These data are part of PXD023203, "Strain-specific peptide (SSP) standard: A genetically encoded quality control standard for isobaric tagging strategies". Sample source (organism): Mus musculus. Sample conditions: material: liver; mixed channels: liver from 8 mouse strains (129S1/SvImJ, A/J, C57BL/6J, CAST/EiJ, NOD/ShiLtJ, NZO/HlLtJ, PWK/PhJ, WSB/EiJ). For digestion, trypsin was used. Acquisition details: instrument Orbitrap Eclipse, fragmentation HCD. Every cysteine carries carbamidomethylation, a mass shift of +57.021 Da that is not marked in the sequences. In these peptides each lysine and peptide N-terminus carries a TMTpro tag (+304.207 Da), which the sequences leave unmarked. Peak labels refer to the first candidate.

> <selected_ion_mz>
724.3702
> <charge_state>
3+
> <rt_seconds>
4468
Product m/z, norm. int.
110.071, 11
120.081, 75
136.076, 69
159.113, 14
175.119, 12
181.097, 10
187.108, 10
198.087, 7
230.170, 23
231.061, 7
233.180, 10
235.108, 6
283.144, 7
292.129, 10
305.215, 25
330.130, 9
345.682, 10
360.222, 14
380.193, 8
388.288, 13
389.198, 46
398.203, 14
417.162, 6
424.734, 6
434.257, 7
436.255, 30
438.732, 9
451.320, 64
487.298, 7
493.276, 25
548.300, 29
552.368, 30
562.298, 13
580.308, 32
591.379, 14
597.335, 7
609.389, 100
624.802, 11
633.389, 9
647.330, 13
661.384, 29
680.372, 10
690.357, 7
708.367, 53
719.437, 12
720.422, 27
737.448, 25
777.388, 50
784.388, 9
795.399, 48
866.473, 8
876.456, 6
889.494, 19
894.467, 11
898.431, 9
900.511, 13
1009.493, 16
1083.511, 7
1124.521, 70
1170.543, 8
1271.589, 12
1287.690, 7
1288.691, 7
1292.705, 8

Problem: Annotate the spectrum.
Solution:
y1 +K	451.320
y2 +T	552.368
y3 +G	609.389
y4 +Q	737.448
y5 +Y	900.511
b1 +M	436.255
b2 +G	493.276
b3 +S	580.308
b4 +Q	708.367
b5 +S	795.399
b6 +V	894.467
b7 +D	1009.493
b8 +D	1124.521
b9 +F	1271.589
y3-H2O	591.379
y4-H2O	719.437
y4-NH3	720.422
y4-H2O++	360.222
b3-H2O	562.298
b4-H2O	690.357
b5-H2O	777.388
b6-H2O	876.456
a4	680.372
a6	866.473
int. SV-CO	159.113
int. SV	187.108
int. DD	231.061
int. YQ	292.129
int. VDD	330.130
int. SVDD	417.162
imm(F)	120.081
imm(Y)	136.076
whole tag	305.215

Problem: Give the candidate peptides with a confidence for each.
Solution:
- MGSQSVDDFYQGTK [99%]

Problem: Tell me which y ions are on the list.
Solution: y1, y2, y3, y4 and y5.

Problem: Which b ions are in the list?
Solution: b1, b2, b3, b4, b5, b6, b7, b8 and b9.